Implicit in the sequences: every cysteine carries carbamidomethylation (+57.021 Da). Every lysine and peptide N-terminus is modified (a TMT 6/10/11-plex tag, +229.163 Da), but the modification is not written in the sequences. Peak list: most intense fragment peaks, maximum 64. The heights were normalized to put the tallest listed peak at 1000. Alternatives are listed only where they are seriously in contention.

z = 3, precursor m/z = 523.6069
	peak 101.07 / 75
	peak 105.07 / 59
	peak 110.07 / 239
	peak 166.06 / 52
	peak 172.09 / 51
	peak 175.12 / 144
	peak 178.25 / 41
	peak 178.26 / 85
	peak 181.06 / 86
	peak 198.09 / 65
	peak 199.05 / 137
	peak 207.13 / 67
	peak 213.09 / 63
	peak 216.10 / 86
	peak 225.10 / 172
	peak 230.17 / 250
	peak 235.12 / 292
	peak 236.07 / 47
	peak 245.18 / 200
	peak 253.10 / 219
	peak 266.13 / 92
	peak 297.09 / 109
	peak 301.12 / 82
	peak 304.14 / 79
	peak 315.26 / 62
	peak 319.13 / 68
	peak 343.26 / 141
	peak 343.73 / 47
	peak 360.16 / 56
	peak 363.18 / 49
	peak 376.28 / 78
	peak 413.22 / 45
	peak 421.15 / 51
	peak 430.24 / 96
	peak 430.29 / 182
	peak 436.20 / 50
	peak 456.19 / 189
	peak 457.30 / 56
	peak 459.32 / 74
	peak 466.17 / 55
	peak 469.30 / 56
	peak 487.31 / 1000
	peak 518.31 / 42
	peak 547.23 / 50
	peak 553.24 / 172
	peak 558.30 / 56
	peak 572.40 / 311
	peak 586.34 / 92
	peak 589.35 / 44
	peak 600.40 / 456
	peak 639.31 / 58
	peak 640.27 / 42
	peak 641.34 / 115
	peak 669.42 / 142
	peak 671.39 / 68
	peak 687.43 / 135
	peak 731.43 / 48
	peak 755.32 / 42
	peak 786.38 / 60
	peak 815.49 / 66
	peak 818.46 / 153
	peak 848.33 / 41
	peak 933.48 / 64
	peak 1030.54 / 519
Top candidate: ISGLSQNSPHQDG, confident
Elemental formula: C62[13C]4H106N19[15N]O24 | Monoisotopic mass: 1567.7793 Da | Precursor error: +12.4 ppm | Matched intensity: 48% | Bond coverage: 10 of 12 | Source protein: Uncharacterized protein (Dhaf_3208, B8G1H5) | Species: Desulfitobacterium hafniense | Neutral mass: 1567.799 Da | Order taken from the database: Q11-G13
Annotation:
* 319.13 = y3
* 456.19 = y4
* 553.24 = y5
* 640.27 = y6
* 343.26 = b1
* 430.29 = b2
* 487.31 = b3
* 600.40 = b4
* 687.43 = b5
* 815.49 = b6
* 301.12 = y3-H2O
* 469.30 = b3-H2O
* 669.42 = b5-H2O
* 315.26 = a1
* 459.32 = a3
* 572.40 = a4
* 363.18 = internal-PHQ
* 436.20 = internal-NSPH
* 101.07 = Q immonium
* 110.07 = H immonium
* 230.17 = intact tag

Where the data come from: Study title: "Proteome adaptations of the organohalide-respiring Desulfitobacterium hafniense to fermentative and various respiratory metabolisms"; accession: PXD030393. Species: Desulfitobacterium hafniense DCB-2. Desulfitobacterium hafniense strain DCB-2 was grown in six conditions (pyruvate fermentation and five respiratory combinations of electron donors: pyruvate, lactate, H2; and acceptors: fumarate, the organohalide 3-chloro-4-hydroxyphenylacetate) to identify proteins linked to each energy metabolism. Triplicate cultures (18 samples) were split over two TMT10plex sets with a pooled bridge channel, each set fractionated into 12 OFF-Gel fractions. Experimental condition: strain: DCB-2; material: cells; extract: OFF-Gel peptide fraction; fraction: 04. Protease for the digest: trypsin. Spectra were recorded on Orbitrap Fusion Lumos using HCD fragmentation.